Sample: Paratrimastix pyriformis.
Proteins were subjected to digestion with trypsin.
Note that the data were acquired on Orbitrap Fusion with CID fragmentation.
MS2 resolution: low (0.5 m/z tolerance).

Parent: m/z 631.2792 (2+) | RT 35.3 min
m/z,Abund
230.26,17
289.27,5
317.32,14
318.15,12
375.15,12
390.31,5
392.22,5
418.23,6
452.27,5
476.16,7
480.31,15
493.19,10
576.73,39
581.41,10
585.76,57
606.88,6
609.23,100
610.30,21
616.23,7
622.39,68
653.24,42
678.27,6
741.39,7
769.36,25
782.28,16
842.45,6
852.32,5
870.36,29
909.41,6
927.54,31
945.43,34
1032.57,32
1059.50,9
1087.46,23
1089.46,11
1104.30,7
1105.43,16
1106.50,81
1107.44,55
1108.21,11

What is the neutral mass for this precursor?
The value is 1260.544 Da, the product of (m/z − 1.00728) and 2.

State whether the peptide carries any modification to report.
Yes, the peptide has a TMT 6/10/11-plex tag on the N-terminus, carbamidomethylation on C4 and carbamidomethylation on C7.

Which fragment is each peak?
609.23	b3
622.39	precursor-18^2
653.24	y5
945.43	y7
927.54	b6
870.36	b5
769.36	b4
1087.46	b7
610.30	b3 iso1
782.28	y6
480.31	b2
317.32	b1
375.15	y3-17
493.19	y4
581.41	a3
1059.50	a7
476.16	y4-17
741.39	a4
909.41	b6-18
842.45	a5
452.27	a2
289.27	a1
392.22	y3
852.32	b5-18

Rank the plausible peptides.
[+229.1629]-SYEC[+57.0215]TGC[+57.0215]R
ID confidence: confident, 99%

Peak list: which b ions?
b1, b2, b3, b4, b5, b6 and b7.

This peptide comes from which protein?
Ubiquitinconjugating enzyme subfamily protein (PAPYR_6789, A0ABQ8UK41), residues 168 to 175.

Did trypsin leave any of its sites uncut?
No missed cleavages.